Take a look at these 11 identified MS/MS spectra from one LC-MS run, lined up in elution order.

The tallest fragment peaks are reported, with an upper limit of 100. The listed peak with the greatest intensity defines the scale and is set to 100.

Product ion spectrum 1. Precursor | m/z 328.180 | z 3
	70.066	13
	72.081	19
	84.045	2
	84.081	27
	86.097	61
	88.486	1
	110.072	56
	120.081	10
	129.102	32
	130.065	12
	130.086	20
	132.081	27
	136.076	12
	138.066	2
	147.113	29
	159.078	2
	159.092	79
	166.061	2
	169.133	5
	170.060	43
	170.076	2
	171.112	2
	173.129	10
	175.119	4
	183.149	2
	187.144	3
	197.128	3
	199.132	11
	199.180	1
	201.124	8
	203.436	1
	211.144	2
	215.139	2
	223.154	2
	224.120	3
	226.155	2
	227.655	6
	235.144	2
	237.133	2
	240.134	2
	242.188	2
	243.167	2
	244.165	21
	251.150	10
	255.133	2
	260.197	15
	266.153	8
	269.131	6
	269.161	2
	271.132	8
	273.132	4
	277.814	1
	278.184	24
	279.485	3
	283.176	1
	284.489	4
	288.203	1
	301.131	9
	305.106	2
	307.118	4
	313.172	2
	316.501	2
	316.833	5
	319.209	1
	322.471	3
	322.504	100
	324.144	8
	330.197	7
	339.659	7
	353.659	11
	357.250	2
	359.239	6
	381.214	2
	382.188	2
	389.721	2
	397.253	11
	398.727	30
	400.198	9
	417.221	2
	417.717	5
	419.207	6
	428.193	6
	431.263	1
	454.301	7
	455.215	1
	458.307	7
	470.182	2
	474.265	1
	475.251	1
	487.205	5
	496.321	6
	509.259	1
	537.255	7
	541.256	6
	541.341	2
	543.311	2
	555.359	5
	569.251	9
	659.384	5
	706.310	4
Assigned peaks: [(147.113, "y1"), (260.197, "y2"), (397.253, "y3"), (199.132, "y3++"), (496.321, "y4"), (659.384, "y5"), (330.197, "y5++"), (398.727, "y6++"), (266.153, "y6+++"), (324.144, "b2"), (487.205, "b3"), (129.102, "y1-H2O"), (130.086, "y1-NH3"), (242.188, "y2-H2O"), (243.167, "y2-NH3"), (322.504, "p-NH3+++"), (223.154, "internal HL-CO"), (237.133, "internal VH"), (251.150, "internal HL"), (273.132, "internal HY-CO"), (301.131, "internal HY"), (400.198, "internal HYV"), (537.255, "internal HYVH"), (72.081, "imm V"), (84.081, "imm K-NH3"), (86.097, "imm L/I"), (110.072, "imm H"), (136.076, "imm Y"), (159.092, "imm W")]
Candidates:
1. WHYVHLK, confident, 99%
Mods: none; Formula: C49H67N13O9; Backbone bonds with an ion: 6 of 6; Residues the ladder does not order: none

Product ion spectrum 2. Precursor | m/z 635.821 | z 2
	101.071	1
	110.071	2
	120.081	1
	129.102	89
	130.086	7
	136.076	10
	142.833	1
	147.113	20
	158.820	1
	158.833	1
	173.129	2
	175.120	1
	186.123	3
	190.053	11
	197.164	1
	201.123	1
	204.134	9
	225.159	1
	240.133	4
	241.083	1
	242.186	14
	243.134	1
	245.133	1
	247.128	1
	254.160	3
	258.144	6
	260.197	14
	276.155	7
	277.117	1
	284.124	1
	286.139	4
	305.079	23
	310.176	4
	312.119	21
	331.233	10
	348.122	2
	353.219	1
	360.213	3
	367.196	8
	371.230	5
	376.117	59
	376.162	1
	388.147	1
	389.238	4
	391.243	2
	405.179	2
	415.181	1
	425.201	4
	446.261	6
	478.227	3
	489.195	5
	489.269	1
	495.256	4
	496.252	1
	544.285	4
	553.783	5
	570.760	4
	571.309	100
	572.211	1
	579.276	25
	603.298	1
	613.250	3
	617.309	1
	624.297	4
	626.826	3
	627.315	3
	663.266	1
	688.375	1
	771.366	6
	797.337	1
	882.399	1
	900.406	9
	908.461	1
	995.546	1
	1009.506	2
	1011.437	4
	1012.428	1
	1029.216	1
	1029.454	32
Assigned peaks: [(147.113, "y1"), (204.134, "y2"), (367.196, "y3"), (495.256, "y4"), (624.297, "y5"), (771.366, "y6"), (900.406, "y7"), (1029.454, "y8"), (579.276, "y9++"), (242.186, "b2"), (371.230, "b3"), (129.102, "y1-H2O"), (130.086, "y1-NH3"), (186.123, "y2-H2O"), (478.227, "y4-NH3"), (882.399, "y7-H2O"), (1011.437, "y8-H2O"), (1012.428, "y8-NH3"), (570.760, "y9-NH3++"), (225.159, "b2-NH3"), (353.219, "b3-H2O"), (405.179, "internal FEQ"), (101.071, "imm Q"), (120.081, "imm F"), (136.076, "imm Y")]
Candidates:
1. LKEEFEQYGK, confident, 99%
Mods: none; Formula: C58H87N13O19; Backbone bonds with an ion: 9 of 9; Residues the ladder does not order: none

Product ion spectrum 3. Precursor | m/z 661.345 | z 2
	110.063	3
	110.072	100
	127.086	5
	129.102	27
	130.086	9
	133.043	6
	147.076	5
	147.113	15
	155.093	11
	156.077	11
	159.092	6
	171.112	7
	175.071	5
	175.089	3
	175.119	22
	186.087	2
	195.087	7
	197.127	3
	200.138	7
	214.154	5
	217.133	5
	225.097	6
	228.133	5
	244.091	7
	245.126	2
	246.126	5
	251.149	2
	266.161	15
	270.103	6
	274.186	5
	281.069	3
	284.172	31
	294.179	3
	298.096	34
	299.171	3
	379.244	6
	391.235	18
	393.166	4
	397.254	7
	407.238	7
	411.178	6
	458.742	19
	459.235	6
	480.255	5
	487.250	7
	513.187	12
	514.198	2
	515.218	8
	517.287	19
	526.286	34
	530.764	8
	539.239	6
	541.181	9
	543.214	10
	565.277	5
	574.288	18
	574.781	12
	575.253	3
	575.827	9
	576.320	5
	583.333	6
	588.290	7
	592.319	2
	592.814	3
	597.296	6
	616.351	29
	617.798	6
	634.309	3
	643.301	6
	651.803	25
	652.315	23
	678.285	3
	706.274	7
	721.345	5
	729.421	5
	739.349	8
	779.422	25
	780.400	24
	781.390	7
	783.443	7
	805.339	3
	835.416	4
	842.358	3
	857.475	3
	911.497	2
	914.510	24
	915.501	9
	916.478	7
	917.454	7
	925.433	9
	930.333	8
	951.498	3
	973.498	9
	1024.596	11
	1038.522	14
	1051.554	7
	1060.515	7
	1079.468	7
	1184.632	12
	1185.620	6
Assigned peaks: [(147.113, "y1"), (284.172, "y2"), (397.254, "y3"), (583.333, "y4"), (783.443, "y6"), (911.497, "y7"), (1024.596, "y8"), (1184.632, "y9"), (592.814, "y9++"), (298.096, "b2"), (411.178, "b3"), (539.239, "b4"), (739.349, "b6"), (925.433, "b7"), (1038.522, "b8"), (588.290, "b9++"), (129.102, "y1-H2O"), (130.086, "y1-NH3"), (266.161, "y2-H2O"), (379.244, "y3-H2O"), (393.166, "b3-H2O"), (721.345, "b6-H2O"), (270.103, "a2"), (110.072, "imm H"), (133.043, "imm C(cam)"), (159.092, "imm W")]
Candidates:
1. HC(+57.02)IQTVWIHK, confident, 99%
Mods: carbamidomethylation on C2; Formula: C60H92N18O14S; Backbone bonds with an ion: 8 of 9; Residues the ladder does not order: T5-V6

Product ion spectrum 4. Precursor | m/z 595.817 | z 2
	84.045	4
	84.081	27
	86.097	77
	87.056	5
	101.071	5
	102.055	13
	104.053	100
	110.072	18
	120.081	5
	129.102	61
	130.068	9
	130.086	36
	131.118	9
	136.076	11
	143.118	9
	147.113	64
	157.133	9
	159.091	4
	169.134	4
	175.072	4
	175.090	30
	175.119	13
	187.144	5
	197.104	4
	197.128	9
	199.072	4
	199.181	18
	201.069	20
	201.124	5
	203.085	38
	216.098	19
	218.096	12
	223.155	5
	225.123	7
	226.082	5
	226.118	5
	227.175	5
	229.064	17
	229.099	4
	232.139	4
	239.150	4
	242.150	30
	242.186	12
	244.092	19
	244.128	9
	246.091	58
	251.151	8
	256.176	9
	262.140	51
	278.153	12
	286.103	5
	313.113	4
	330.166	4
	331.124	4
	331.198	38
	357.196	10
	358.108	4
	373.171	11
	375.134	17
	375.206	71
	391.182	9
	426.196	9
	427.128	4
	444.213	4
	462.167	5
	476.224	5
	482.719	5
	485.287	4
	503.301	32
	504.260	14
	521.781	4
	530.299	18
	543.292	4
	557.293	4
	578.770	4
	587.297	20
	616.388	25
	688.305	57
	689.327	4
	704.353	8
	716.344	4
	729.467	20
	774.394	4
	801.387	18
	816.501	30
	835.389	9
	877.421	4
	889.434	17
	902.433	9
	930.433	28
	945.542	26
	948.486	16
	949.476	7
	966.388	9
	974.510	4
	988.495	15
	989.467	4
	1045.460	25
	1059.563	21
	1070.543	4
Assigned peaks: [(147.113, "y1"), (278.153, "y2"), (375.206, "y3"), (503.301, "y4"), (616.388, "y5"), (729.467, "y6"), (816.501, "y7"), (945.542, "y8"), (530.299, "y9++"), (246.091, "b2"), (375.134, "b3"), (462.167, "b4"), (129.102, "y1-H2O"), (130.086, "y1-NH3"), (357.196, "y3-H2O"), (485.287, "y4-H2O"), (521.781, "y9-NH3++"), (229.064, "b2-NH3"), (358.108, "b3-NH3"), (218.096, "a2"), (199.181, "internal LI-CO"), (201.124, "internal SL"), (216.098, "internal NE-CO"), (226.082, "internal NE-H2O"), (227.175, "internal LI"), (229.099, "internal PM"), (242.186, "internal IK"), (244.092, "internal NE"), (313.113, "internal NES-H2O"), (330.166, "internal ESL"), (331.124, "internal NES"), (84.045, "imm E-H2O"), (84.081, "imm K-NH3"), (86.097, "imm L/I"), (87.056, "imm N"), (102.055, "imm E"), (104.053, "imm M")]
Candidates:
1. MNESLIKPMK, confident, 99%
Mods: none; Formula: C51H91N13O15S2; Backbone bonds with an ion: 9 of 9; Residues the ladder does not order: none

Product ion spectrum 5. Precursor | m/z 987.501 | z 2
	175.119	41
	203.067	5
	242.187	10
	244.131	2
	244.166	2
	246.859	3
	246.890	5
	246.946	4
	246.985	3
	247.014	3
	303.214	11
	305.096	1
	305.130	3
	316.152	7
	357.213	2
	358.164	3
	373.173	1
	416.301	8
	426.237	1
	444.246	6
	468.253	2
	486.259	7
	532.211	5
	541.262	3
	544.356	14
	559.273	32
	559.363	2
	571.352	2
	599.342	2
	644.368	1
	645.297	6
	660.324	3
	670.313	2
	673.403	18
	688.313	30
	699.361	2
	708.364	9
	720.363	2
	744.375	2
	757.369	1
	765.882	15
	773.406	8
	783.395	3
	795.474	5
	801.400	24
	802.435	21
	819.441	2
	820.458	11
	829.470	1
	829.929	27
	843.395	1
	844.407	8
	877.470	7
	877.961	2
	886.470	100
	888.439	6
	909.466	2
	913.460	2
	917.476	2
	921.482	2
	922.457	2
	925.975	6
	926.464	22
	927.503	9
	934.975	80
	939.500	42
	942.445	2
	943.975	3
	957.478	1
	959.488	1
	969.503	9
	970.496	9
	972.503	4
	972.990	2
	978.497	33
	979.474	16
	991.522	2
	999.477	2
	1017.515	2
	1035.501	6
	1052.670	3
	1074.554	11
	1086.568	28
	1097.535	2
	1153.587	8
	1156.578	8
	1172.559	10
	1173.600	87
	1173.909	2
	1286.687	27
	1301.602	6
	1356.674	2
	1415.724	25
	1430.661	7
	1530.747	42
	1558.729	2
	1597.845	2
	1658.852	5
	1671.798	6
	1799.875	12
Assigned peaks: [(175.119, "y1"), (303.214, "y2"), (416.301, "y3"), (544.356, "y4"), (673.403, "y5"), (802.435, "y6"), (939.500, "y7"), (1086.568, "y8"), (1173.600, "y9"), (1286.687, "y10"), (1415.724, "y11"), (708.364, "y11++"), (1530.747, "y12"), (765.882, "y12++"), (1658.852, "y13"), (829.929, "y13++"), (886.470, "y14++"), (943.975, "y15++"), (203.067, "b2"), (316.152, "b3"), (444.246, "b4"), (559.273, "b5"), (688.313, "b6"), (801.400, "b7"), (888.439, "b8"), (1035.501, "b9"), (1172.559, "b10"), (1301.602, "b11"), (1430.661, "b12"), (1671.798, "b14"), (1799.875, "b15"), (921.482, "y7-H2O"), (1156.578, "y9-NH3"), (699.361, "y11-H2O++"), (757.369, "y12-NH3++"), (877.470, "y14-H2O++"), (877.961, "y14-NH3++"), (934.975, "y15-H2O++"), (426.237, "b4-H2O"), (541.262, "b5-H2O"), (670.313, "b6-H2O"), (783.395, "b7-H2O"), (660.324, "a6"), (773.406, "a7"), (978.497, "p-H2O++"), (242.187, "internal LK"), (244.131, "internal KD"), (357.213, "internal DLK"), (358.164, "internal DEI"), (373.173, "internal KDE"), (486.259, "internal LKDE")]
Candidates:
1. SDLKDEISFHEEQIKR, confident, 99%
Mods: none; Formula: C85H136N24O30; Backbone bonds with an ion: 15 of 15; Residues the ladder does not order: none

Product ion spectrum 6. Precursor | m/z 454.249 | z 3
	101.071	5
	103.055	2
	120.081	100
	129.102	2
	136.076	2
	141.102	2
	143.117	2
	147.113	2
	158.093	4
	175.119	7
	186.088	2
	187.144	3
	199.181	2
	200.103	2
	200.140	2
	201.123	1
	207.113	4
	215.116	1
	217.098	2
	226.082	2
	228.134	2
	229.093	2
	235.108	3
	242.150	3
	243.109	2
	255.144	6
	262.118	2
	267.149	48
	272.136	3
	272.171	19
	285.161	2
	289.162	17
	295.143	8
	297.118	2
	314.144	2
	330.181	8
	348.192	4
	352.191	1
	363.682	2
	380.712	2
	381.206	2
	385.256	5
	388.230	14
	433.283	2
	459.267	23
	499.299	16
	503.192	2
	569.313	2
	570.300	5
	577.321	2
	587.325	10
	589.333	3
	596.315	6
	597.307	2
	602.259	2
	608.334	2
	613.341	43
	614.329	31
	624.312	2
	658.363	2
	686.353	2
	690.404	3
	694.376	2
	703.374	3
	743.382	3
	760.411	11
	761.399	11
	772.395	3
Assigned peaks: [(175.119, "y1"), (289.162, "y3"), (388.230, "y4"), (459.267, "y5"), (587.325, "y6"), (658.363, "y7"), (235.108, "b2"), (348.192, "b3"), (589.333, "b5"), (703.374, "b6"), (158.093, "y1-NH3"), (215.116, "y2-NH3"), (272.136, "y3-NH3"), (570.300, "y6-NH3"), (217.098, "b2-H2O"), (330.181, "b3-H2O"), (686.353, "b6-NH3"), (207.113, "a2"), (186.088, "internal NA"), (200.103, "internal AQ"), (201.123, "internal SI"), (228.134, "internal AVG"), (242.150, "internal IQ"), (243.109, "internal QN"), (314.144, "internal QNA"), (101.071, "imm Q"), (120.081, "imm F")]
Candidates:
1. FSIIQNAQAVGGR, confident, 99%
Mods: none; Formula: C59H97N19O18; Backbone bonds with an ion: 9 of 12; Residues the ladder does not order: F1-S2, I4-Q5

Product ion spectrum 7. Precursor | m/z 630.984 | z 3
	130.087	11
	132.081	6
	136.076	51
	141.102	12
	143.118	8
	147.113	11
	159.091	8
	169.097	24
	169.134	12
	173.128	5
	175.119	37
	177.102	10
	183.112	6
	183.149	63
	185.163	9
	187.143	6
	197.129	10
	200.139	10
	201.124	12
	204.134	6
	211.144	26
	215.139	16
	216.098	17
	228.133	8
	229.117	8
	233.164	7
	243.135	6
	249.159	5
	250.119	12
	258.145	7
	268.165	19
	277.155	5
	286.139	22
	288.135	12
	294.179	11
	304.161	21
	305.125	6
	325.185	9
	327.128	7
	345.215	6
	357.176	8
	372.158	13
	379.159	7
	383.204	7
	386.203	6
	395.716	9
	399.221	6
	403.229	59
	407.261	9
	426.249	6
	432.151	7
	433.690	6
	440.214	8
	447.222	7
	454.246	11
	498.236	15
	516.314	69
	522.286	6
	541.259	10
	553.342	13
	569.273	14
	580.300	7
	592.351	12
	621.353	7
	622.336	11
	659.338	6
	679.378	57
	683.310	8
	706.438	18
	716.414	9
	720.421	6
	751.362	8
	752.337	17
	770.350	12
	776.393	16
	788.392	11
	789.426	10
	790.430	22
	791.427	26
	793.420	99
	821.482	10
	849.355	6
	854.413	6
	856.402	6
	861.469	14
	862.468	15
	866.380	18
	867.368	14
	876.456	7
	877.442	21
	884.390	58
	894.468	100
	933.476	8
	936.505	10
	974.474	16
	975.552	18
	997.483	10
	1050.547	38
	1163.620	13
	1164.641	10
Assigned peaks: [(175.119, "y1"), (304.161, "y2"), (403.229, "y3"), (516.314, "y4"), (679.378, "y5"), (793.420, "y6"), (894.468, "y7"), (169.097, "b2"), (268.165, "b3"), (454.246, "b4"), (569.273, "b5"), (683.310, "b7"), (770.350, "b8"), (884.390, "b9"), (997.483, "b10"), (386.203, "y3-NH3"), (776.393, "y6-NH3"), (876.456, "y7-H2O"), (877.442, "y7-NH3"), (752.337, "b8-H2O"), (866.380, "b9-H2O"), (867.368, "b9-NH3"), (141.102, "a2"), (426.249, "a4"), (169.134, "internal PV-CO"), (187.143, "internal IT-CO"), (197.129, "internal PV"), (200.139, "internal NI-CO"), (201.124, "internal VE-CO"), (215.139, "internal IT"), (216.098, "internal TN"), (228.133, "internal NI"), (229.117, "internal VE"), (249.159, "internal YL-CO"), (277.155, "internal YL"), (379.159, "internal TNY"), (498.236, "internal PVWD"), (136.076, "imm Y"), (159.091, "imm W")]
Candidates:
1. APVWDGGSNITNYLVER, confident, 99%
Mods: none; Formula: C84H127N23O27; Backbone bonds with an ion: 14 of 16; Residues the ladder does not order: A1-P2

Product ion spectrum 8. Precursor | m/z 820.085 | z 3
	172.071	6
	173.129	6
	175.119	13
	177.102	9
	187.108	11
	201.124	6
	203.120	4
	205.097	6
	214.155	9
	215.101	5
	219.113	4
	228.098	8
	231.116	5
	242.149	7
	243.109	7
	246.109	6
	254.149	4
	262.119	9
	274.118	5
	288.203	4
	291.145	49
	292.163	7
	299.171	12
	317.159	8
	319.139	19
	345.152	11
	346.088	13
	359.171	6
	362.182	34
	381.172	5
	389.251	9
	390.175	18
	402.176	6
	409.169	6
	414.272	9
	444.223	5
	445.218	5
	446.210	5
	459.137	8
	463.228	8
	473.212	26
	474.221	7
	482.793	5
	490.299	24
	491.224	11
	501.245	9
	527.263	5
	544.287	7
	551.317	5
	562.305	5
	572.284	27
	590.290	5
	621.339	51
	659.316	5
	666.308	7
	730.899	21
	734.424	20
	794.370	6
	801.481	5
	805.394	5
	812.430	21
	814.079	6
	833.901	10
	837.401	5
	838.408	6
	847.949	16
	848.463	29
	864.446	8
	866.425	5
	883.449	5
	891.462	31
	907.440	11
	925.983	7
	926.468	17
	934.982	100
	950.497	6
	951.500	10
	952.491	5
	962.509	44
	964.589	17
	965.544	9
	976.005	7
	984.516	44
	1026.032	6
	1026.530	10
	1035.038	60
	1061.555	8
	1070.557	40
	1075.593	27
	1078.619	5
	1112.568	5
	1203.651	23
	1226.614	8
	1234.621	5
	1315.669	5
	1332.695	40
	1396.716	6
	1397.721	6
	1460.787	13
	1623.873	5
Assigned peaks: [(175.119, "y1"), (288.203, "y2"), (389.251, "y3"), (490.299, "y4"), (621.339, "y5"), (734.424, "y6"), (848.463, "y7"), (962.509, "y8"), (1075.593, "y9"), (1203.651, "y10"), (1332.695, "y11"), (1460.787, "y12"), (730.899, "y12++"), (812.430, "y13++"), (847.949, "y14++"), (891.462, "y15++"), (934.982, "y16++"), (984.516, "y17++"), (1035.038, "y18++"), (1070.557, "y19++"), (172.071, "b3"), (319.139, "b4"), (390.175, "b5"), (491.224, "b6"), (590.290, "b7"), (1315.669, "y11-NH3"), (925.983, "y16-H2O++"), (926.468, "y16-NH3++"), (976.005, "y17-NH3++"), (1026.032, "y18-H2O++"), (1026.530, "y18-NH3++"), (1061.555, "y19-H2O++"), (473.212, "b6-H2O"), (572.284, "b7-H2O"), (659.316, "b8-H2O"), (291.145, "a4"), (362.182, "a5"), (463.228, "a6"), (814.079, "p-H2O+++"), (173.129, "internal TV-CO"), (177.102, "internal GF-CO"), (187.108, "internal VS"), (201.124, "internal TV"), (205.097, "internal GF"), (214.155, "internal QL-CO"), (219.113, "internal FA"), (228.098, "internal SSA-H2O"), (242.149, "internal QL"), (246.109, "internal SSA"), (262.119, "internal GGF"), (292.163, "internal YK"), (409.169, "internal SSAY")]
Candidates:
1. GGGFATVSSAYKEQLNNLMTTLR, confident, 99%
Mods: none; Formula: C106H172N30O35S; Backbone bonds with an ion: 20 of 22; Residues the ladder does not order: none

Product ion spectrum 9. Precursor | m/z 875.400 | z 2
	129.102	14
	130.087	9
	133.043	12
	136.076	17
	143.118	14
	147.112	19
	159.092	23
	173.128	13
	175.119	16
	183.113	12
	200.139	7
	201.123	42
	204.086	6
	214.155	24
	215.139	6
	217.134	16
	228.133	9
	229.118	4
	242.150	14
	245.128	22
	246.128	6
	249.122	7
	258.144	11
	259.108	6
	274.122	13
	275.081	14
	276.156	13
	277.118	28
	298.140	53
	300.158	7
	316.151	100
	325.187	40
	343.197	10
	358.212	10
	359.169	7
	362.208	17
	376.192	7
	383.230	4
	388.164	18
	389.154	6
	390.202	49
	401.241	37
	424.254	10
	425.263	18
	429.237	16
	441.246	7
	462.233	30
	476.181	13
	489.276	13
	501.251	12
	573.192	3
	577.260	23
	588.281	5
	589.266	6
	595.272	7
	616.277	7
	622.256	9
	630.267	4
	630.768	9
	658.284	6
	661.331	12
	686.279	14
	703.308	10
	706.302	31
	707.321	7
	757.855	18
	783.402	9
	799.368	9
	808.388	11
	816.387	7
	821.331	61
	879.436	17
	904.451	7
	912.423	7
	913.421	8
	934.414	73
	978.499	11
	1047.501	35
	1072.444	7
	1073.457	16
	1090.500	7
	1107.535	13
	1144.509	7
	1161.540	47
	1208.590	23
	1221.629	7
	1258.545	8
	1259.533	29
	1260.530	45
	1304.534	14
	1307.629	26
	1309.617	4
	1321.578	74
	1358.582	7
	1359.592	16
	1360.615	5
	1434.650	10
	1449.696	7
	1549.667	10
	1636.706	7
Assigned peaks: [(147.112, "y1"), (276.156, "y2"), (462.233, "y3"), (577.260, "y4"), (706.302, "y5"), (821.331, "y6"), (934.414, "y7"), (1047.501, "y8"), (1161.540, "y9"), (1321.578, "y10"), (1434.650, "y11"), (1549.667, "y12"), (1636.706, "y13"), (201.123, "b2"), (316.151, "b3"), (429.237, "b4"), (589.266, "b5"), (703.308, "b6"), (816.387, "b7"), (129.102, "y1-H2O"), (130.087, "y1-NH3"), (258.144, "y2-H2O"), (1144.509, "y9-NH3"), (1304.534, "y10-NH3"), (183.113, "b2-H2O"), (298.140, "b3-H2O"), (686.279, "b6-NH3"), (799.368, "b7-NH3"), (173.128, "a2"), (401.241, "a4"), (200.139, "internal NL-CO"), (228.133, "internal NL"), (229.118, "internal DI"), (246.128, "internal IC(+57.02)-CO"), (274.122, "internal IC(+57.02)"), (275.081, "internal C(+57.02)N"), (388.164, "internal IC(+57.02)N"), (476.181, "internal SDIC(+57.02)"), (501.251, "internal IC(+57.02)NL"), (133.043, "imm C(cam)"), (159.092, "imm W")]
Candidates:
1. LSDIC(+57.02)NLLDEDWEK, confident, 99%
Mods: carbamidomethylation on C5; Formula: C75H116N18O28S; Backbone bonds with an ion: 13 of 13; Residues the ladder does not order: none

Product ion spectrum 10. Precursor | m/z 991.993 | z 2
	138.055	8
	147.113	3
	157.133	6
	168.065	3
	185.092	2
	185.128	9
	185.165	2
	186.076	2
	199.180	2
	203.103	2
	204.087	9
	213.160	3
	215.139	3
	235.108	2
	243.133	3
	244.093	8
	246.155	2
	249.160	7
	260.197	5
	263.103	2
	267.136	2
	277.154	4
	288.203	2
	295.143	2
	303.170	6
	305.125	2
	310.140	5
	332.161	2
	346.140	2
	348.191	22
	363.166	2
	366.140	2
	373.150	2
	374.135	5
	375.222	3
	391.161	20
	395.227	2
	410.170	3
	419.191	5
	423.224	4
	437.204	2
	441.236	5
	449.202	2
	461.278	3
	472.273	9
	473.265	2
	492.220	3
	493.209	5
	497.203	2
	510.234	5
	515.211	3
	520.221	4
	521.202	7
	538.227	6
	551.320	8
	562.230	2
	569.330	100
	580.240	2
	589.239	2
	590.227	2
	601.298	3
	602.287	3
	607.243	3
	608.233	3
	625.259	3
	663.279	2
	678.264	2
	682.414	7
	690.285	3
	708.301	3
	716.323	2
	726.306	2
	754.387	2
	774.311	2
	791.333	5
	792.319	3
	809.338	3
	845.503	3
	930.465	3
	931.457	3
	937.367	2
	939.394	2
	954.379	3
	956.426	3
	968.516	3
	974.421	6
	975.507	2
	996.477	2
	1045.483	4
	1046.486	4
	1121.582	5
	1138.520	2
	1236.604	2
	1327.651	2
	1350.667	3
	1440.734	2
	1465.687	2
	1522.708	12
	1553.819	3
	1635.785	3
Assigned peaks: [(147.113, "y1"), (260.197, "y2"), (375.222, "y3"), (472.273, "y4"), (569.330, "y5"), (682.414, "y6"), (1121.582, "y9"), (1236.604, "y10"), (1350.667, "y11"), (1465.687, "y12"), (1522.708, "y13"), (1635.785, "y14"), (185.128, "b2"), (348.191, "b3"), (461.278, "b4"), (1138.520, "b10"), (551.320, "y5-H2O"), (157.133, "a2"), (235.108, "internal DF-CO"), (249.160, "internal LY-CO"), (263.103, "internal DF"), (277.154, "internal LY"), (310.140, "internal PPD"), (423.224, "internal LPPD"), (449.202, "internal YLGD")]
Candidates:
1. ALYLGDNDFEYLPPDIK, confident, 99%
Mods: none; Formula: C93H135N19O29; Backbone bonds with an ion: 14 of 16; Residues the ladder does not order: A1-L2, F9-E10

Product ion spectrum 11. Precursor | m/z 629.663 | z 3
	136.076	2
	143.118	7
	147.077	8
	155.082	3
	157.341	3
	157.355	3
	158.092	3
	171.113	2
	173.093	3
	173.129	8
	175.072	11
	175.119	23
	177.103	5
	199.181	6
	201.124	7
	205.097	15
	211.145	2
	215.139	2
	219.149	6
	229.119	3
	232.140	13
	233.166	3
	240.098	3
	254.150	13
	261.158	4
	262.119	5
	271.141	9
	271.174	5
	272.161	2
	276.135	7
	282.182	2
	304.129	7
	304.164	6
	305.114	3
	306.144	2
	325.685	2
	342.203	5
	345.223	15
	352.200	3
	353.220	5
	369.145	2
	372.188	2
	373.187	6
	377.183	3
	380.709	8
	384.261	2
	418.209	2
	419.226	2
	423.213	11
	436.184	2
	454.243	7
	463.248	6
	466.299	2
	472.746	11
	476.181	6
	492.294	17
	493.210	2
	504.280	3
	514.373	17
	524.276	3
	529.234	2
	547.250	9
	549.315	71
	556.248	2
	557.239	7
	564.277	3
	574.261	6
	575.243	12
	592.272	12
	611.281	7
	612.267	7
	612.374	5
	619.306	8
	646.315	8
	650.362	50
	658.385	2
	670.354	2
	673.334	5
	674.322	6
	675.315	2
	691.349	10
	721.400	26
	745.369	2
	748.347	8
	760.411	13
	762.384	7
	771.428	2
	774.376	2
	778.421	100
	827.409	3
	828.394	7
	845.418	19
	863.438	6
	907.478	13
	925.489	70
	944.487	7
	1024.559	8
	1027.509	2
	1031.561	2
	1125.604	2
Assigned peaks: [(175.119, "y1"), (232.140, "y2"), (345.223, "y3"), (492.294, "y4"), (549.315, "y5"), (650.362, "y6"), (325.685, "y6++"), (721.400, "y7"), (778.421, "y8"), (925.489, "y9"), (463.248, "y9++"), (1024.559, "y10"), (1125.604, "y11"), (175.072, "b2"), (436.184, "b4"), (493.210, "b5"), (592.272, "b6"), (762.384, "b8"), (158.092, "y1-NH3"), (352.200, "y7-H2O++"), (760.411, "y8-H2O"), (380.709, "y8-H2O++"), (907.478, "y9-H2O"), (454.243, "y9-H2O++"), (304.129, "b3-H2O"), (476.181, "b5-NH3"), (574.261, "b6-H2O"), (575.243, "b6-NH3"), (673.334, "b7-H2O"), (845.418, "b9-H2O"), (944.487, "b10-H2O"), (147.077, "a2"), (564.277, "a6"), (143.118, "internal VA-CO"), (155.082, "internal AT-H2O"), (171.113, "internal VA"), (173.093, "internal AT"), (173.129, "internal TV-CO"), (177.103, "internal FG-CO"), (201.124, "internal TV"), (205.097, "internal FG"), (233.166, "internal FI-CO"), (254.150, "internal VAT-H2O"), (261.158, "internal FI"), (262.119, "internal FN"), (271.141, "internal NGV"), (272.161, "internal VAT"), (276.135, "internal FGA"), (304.164, "internal VFG"), (306.144, "internal TGF"), (377.183, "internal FGAT"), (418.209, "internal FNGV"), (419.226, "internal ATVF")]
Candidates:
1. SSFNGVVATVFGATGFIGR, confident, 99%
Mods: none; Formula: C86H131N23O25; Backbone bonds with an ion: 15 of 18; Residues the ladder does not order: F3-N4, V7-A8

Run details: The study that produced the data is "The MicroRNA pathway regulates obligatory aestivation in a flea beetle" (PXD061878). The sample under study is from Psylliodes chrysocephalus. Experimental condition: material: whole body, adult females (pool of 4). Digested with trypsin. Which instrument and fragmentation? Q Exactive and HCD.